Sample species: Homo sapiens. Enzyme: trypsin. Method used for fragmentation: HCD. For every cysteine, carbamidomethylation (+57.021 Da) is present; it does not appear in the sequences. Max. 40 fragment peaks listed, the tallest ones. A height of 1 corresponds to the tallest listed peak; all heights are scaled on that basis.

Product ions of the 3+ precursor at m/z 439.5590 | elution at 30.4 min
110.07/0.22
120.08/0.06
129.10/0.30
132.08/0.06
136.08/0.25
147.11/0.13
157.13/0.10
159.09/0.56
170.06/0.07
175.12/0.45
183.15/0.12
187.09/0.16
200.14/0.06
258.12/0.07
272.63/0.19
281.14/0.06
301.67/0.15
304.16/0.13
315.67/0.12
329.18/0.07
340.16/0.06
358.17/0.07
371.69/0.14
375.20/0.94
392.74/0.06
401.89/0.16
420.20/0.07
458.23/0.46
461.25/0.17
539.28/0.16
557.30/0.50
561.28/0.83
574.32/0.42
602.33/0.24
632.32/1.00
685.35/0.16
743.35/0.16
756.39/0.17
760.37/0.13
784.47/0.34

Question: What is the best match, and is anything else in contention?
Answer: {"KAEEVQAWAQ[+0.9840]R": 0.99}

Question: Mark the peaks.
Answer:
- 175.12: y1
- 304.16: y2
- 375.20: y3
- 561.28: y4
- 281.14: y4(2+)
- 632.32: y5
- 760.37: y6
- 200.14: b2
- 329.18: b3
- 458.23: b4
- 557.30: b5
- 685.35: b6
- 756.39: b7
- 358.17: y3-17
- 272.63: y4-17(2+)
- 743.35: y6-17
- 539.28: b5-18
- 258.12: internal AW
- 159.09: imm. W

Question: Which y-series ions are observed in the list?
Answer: y1, y2, y3, y4, y5 and y6.

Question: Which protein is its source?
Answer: Small ribosomal subunit protein mS26 (MRPS26, Q9BYN8), residues 142 to 152.

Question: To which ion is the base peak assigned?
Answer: mz=632.32; ion=y5; description=the last 5 residues (AWAQR), charge 1+